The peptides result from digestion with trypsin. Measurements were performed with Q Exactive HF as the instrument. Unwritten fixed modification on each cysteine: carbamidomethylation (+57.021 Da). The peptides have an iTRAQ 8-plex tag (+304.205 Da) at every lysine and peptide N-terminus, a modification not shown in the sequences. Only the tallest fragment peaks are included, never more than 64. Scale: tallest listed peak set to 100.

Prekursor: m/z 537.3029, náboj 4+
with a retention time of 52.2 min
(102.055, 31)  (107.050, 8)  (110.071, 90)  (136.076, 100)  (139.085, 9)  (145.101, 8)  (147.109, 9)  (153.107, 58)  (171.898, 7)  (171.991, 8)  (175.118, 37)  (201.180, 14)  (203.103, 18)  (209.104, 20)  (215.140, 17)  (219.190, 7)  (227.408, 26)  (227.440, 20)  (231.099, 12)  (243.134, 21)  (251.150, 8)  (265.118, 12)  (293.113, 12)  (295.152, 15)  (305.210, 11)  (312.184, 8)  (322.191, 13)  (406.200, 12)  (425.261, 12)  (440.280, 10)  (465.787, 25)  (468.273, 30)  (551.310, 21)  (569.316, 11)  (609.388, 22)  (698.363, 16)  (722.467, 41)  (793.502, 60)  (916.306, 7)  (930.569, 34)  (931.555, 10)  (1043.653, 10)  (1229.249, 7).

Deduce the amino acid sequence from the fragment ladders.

The neutral mass calculated from the precursor m/z 537.3029 and charge 4+ is 2145.182 Da.

The y series is read from the C-terminus and starts from water plus a proton (19.018):
y1 175.118: +156.100 = R
y2 312.184: +137.066 = H
y3 425.261: +113.077 = L/I
y5 609.388: +184.127 = a gap that could be A + L/I
y6 722.467: +113.079 = L/I
y7 793.502: +71.035 = A
y8 930.569: +137.067 = H
y9 1043.653: +113.084 = L/I
Between the last y ion and the whole peptide (MH+): 1102.54 = a gap, not read here

From a start of one proton (1.007), the b ions read from the N-terminal end:
b1 468.273: +467.266 = Y with the terminal +304.21
b2 569.316: +101.043 = T
b3 698.363: +129.047 = E

b 698.363 plus y 1043.653 differs from the neutral mass plus two protons by 405.18 = a gap, not read here

These steps get as far as YTE[405.18]LHAL[184.127]LHR, leaving the gaps open. L is written for L/I.

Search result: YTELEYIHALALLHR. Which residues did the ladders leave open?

The gap of 405.18 is LEY, calculated 405.190.
The gap of 184.127 is AL, calculated 184.121.
Whole peptide: calculated 2145.189 Da, measured 2145.182.

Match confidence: confident, 99%
Annotation: 175.118 is y1; 312.184 is y2; 425.261 is y3; 609.388 is y5; 722.467 is y6; 793.502 is y7; 930.569 is y8; 465.787 is y8^2; 1043.653 is y9; 468.273 is b1; 569.316 is b2; 698.363 is b3; 295.152 is y2-17; 551.310 is b2-18; 440.280 is a1; 203.103 is internal TE-28; 209.104 is internal HA; 215.140 is internal EL-28; 231.099 is internal TE; 243.134 is internal EL; 251.150 is internal IH; 265.118 is internal EY-28; 293.113 is internal EY; 406.200 is internal LEY; 102.055 is immonium E; 110.071 is immonium H; 136.076 is immonium Y; 305.210 is cleaved tag